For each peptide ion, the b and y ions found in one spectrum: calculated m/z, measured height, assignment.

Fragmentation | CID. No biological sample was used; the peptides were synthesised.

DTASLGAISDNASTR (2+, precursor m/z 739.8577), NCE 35
276.167 4 y2
363.199 12 y3
375.151 3 b4
434.236 6 y4
488.235 6 b5
545.257 6 b6
548.279 15 y5
552.786 2 y11++
596.302 8 y12++
616.294 24 b7
631.820 4 y13++
663.306 38 y6
682.344 2 y14++
729.378 35 b8
750.338 100 y7
816.410 17 b9
863.422 53 y8
931.437 4 b10
934.459 19 y9
991.480 66 y10
1045.480 3 b11
1104.564 9 y11
1116.517 12 b12
1191.596 4 y12
1203.549 4 b13
1304.596 1 b14

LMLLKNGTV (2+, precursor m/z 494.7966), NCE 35
219.134 2 y2
245.132 38 b2
357.223 2 b6++
358.216 15 b3
372.734 19 y7++
385.733 1 b7++
390.198 3 y4
436.257 29 b8++
438.255 8 y8++
471.300 20 b4
518.293 24 y5
599.395 3 b5
631.377 37 y6
744.461 100 y7
770.459 2 b7
871.507 14 b8
875.502 5 y8

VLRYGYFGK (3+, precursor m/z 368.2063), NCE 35
176.105 1 y3++
185.134 8 b3++
204.134 2 y2
213.160 3 b2
257.637 1 y4++
295.176 2 b5++
351.203 8 y3
376.708 1 b6++
445.730 39 y7++
502.272 100 y8++
514.266 2 y4
589.346 1 b5

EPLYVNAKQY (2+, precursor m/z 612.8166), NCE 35
182.081 18 y1
310.140 29 y2
340.187 2 b3
361.695 2 y6++
438.235 41 y3
443.227 9 y7++
458.250 12 b8++
499.769 25 y8++
503.250 8 b4
509.272 35 y4
522.280 9 b9++
548.295 6 y9++
602.318 6 b5
623.315 100 y5
716.361 2 b6
722.383 95 y6
787.398 5 b7
885.446 36 y7
915.493 20 b8
998.531 5 y8
1043.552 10 b9

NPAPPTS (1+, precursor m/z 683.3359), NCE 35
304.150 5 y3
380.193 1 b4
401.203 100 y4
472.240 12 y5
569.293 1 y6
578.293 3 b6

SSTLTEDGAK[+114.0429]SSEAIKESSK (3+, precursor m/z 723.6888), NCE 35
276.119 1 b3
321.177 1 y3
381.721 1 y7++
389.203 1 b4
446.243 1 y8++
450.219 1 y4
490.251 2 b5
533.275 2 y10++
578.314 3 y5
596.278 1 b11++
619.293 1 b6
639.794 2 b12++
654.344 7 y11++
689.862 4 y12++
691.398 4 y6
704.315 1 b13++
762.436 2 y7
775.886 16 y14++
840.408 32 y15++
862.379 1 b9
891.478 100 y8
924.945 2 b17++
947.474 33 y17++
978.510 1 y9
997.997 21 y18++
1011.977 1 b19++
1041.513 1 y19++
1065.542 2 y10

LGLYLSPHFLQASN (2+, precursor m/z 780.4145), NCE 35
284.197 4 b3
291.130 5 y3
419.188 20 y4
447.260 23 b4
532.273 24 y5
560.344 31 b5
635.353 7 b11++
638.820 12 y11++
647.376 12 b6
670.872 28 b12++
679.341 4 y6
695.362 7 y12++
714.388 30 b13++
723.872 2 y13++
744.429 2 b7
816.400 15 y7
881.488 5 b8
913.453 61 y8
1000.485 100 y9
1028.556 8 b9
1113.569 34 y10
1141.641 26 b10
1269.699 33 b11
1276.632 9 y11
1340.736 27 b12
1427.768 3 b13